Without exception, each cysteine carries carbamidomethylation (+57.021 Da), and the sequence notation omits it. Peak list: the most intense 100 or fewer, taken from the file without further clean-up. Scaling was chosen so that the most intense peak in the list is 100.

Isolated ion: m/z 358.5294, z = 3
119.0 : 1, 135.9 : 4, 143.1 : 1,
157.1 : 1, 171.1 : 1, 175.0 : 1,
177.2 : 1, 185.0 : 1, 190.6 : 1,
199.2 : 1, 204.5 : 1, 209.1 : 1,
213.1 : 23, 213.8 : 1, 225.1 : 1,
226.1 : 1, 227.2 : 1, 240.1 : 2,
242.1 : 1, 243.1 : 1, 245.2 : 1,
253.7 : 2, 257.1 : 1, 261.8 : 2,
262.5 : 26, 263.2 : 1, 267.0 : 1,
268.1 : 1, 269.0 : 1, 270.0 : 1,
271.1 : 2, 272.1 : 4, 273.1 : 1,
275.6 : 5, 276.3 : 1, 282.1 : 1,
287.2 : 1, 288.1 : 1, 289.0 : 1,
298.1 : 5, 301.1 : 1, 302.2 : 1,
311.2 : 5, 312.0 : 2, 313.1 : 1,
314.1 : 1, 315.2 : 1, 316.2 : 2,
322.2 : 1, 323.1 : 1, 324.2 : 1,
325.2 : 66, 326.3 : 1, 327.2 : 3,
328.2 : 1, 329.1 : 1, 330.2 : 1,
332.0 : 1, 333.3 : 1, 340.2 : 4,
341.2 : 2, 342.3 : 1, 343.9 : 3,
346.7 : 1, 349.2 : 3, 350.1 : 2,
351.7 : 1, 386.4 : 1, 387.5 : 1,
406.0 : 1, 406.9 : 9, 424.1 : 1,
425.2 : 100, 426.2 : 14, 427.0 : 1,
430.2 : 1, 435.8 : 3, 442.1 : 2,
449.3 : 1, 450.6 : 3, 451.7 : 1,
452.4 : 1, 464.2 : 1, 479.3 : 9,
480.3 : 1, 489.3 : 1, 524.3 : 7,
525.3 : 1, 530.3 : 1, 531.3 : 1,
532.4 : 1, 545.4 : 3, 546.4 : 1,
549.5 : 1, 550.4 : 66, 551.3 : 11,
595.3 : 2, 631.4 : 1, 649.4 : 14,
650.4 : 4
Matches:
* HVIEAVYSR (99%)
PTMs: none
Molecular formula: C48H76N14O14
Calculated mass: 1072.5665 Da
Precursor error: -0.2 ppm
Precursor neutral mass: 1072.566 Da
Identified fragments: 213.1 -> y3^2; 262.5 -> y4^2; 275.6 -> b5^2; 298.1 -> y5^2; 325.2 -> b6^2; 406.9 -> b7^2; 425.2 -> y3; 426.2 -> y3 iso1; 479.3 -> b4; 480.3 -> b4 iso1; 524.3 -> y4; 525.3 -> y4 iso1; 550.4 -> b5; 551.3 -> b5 iso1; 649.4 -> b6; 650.4 -> b6 iso1

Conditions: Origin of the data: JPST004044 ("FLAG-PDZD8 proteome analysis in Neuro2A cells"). The sample comes from Mus musculus. The study identifies proteins that associate with PDZD8 in mouse neuroblastoma Neuro2A cells. FLAG-PDZD8 complexes were immunopurified from cells stably expressing FLAG-PDZD8 or a control vector, and peptides found in the control were subtracted to define PDZD8 interactors. Experimental condition: strain: Neuro2A; material: cells; extract: FLAG immunoprecipitate. The protease here was trypsin. Instrument: LTQ Orbitrap. Low-resolution MS/MS; allow 0.5 m/z on fragment masses.